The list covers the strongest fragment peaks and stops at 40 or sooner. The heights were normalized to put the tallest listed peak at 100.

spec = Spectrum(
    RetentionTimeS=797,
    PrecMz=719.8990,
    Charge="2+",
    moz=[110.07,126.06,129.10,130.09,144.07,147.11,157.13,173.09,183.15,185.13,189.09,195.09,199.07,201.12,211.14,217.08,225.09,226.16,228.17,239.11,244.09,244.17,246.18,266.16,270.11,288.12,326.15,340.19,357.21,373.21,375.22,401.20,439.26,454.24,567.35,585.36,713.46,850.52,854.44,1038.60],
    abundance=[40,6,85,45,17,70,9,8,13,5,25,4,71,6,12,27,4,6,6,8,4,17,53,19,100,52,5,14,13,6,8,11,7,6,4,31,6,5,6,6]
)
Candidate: DTALSTHKPIEVK (firm)
Elemental formula: C63H107N17O21 | Calculated monoisotopic mass: 1437.7827 Da | Precursor mass error: +0.5 ppm | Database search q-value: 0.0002 | Order not fixed by the main ion series: D1-T2, S5-T6, P9-I10
Matched peaks: Imm-H 110.07 | y1-H2O 129.10 | y1-NH3 130.09 | y1 147.11 | AL-CO internal 157.13 | TA internal 173.09 | PI-CO internal 183.15 | AL internal 185.13 | a2 189.09 | b2-H2O 199.07 | LS internal 201.12 | PI internal 211.14 | b2 217.08 | KP internal 226.16 | y2-H2O 228.17 | TH internal 239.11 | y2 246.18 | HK internal 266.16 | b3-H2O 270.11 | b3 288.12 | STH internal 326.15 | PIE internal 340.19 | y3-H2O 357.21 | a4 373.21 | y3 375.22 | b4 401.20 | PIEV internal 439.26 | STHK internal 454.24 | y5-H2O 567.35 | y5 585.36 | y6 713.46 | y7 850.52 | b8 854.44 | y9 1038.60

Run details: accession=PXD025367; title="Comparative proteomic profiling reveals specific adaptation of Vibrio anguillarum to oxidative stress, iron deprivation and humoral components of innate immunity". Sample details: organism: Vibrio anguillarum. Cleaved with trypsin. Fragmentation was carried out by HCD, with Q Exactive as the instrument.